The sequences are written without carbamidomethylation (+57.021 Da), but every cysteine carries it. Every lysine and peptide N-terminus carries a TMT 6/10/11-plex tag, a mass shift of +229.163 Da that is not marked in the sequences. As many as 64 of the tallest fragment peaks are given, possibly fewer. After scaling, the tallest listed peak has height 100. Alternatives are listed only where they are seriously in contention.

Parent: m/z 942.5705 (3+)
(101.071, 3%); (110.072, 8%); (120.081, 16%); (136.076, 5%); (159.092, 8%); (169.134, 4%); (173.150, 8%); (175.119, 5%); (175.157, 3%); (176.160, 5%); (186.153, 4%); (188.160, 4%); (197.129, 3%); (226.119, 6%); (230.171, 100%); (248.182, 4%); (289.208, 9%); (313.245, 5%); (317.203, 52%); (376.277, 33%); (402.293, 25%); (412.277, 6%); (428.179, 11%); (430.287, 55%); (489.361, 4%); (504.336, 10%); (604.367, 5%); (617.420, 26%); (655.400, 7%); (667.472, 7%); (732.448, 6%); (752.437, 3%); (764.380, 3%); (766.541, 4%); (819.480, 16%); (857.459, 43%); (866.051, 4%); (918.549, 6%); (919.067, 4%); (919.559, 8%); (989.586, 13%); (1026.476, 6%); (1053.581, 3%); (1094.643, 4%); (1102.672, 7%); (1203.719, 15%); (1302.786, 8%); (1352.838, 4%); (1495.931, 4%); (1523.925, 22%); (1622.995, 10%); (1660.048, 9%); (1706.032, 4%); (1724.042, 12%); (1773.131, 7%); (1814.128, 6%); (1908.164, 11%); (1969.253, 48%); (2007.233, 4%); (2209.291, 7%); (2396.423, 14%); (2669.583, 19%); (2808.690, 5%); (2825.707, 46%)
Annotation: 101.07 is immonium Q, 169.13 is int(PV-CO), 197.13 is int(PV), 226.12 is int(PQ), 230.17 is cleaved tag, 289.21 is a1, 317.20 is b1, 376.28 is y1, 402.29 is a2, 412.28 is b2-H2O, 428.18 is int(PQSD), 430.29 is b2, 504.34 is y2, 617.42 is y3, 655.40 is b4, 667.47 is int(PVLK), 732.45 is y4, 766.54 is int(PVLKV), 819.48 is y5, 857.46 is b6, 918.55 is y6, 919.07 is b13++, 989.59 is y7, 1053.58 is b8, 1102.67 is y8, 1203.72 is y9, 1302.79 is y10, 1495.93 is a10, 1523.93 is b10, 1623.00 is b11, 1660.05 is y11, 1706.03 is b12-H2O, 1724.04 is b12, 1773.13 is y12, 1908.16 is b14, 1969.25 is y14, 2007.23 is b15, 2209.29 is b17, 2396.42 is y18, 2825.71 is prec
ID: SLPQSDPVLKVTLAVSDLQK (very high)
Mods: only the fixed ones; Formula: C119[13C]12H224N27[15N]3O37; Theoretical neutral mass: 2824.6882 Da; Precursor neutral mass: 2824.690 Da; Order taken from the database: P3-Q4, S5-D6, P7-V8

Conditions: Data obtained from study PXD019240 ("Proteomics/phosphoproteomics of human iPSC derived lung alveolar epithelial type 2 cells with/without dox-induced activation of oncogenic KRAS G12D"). The analysed material came from Homo sapiens. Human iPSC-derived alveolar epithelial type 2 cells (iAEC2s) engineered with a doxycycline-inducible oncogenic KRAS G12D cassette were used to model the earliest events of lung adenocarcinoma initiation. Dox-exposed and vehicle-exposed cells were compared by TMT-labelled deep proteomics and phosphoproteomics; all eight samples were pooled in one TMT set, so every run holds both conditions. Conditions of this sample: strain: iPSC line with NKX2-1 GFP and SFTPC tdTomato reporters; material: iPSC-derived alveolar epithelial type 2 cells; genotype: doxycycline-inducible KRAS G12D in AAVS1; extract: whole proteome; tmt mix: doxycycline vs vehicle. Enzyme used for proteolysis: trypsin. Measurements were performed with Q Exactive HF-X as the instrument. The software merged each recognised isotope cluster into one peak at charge 1.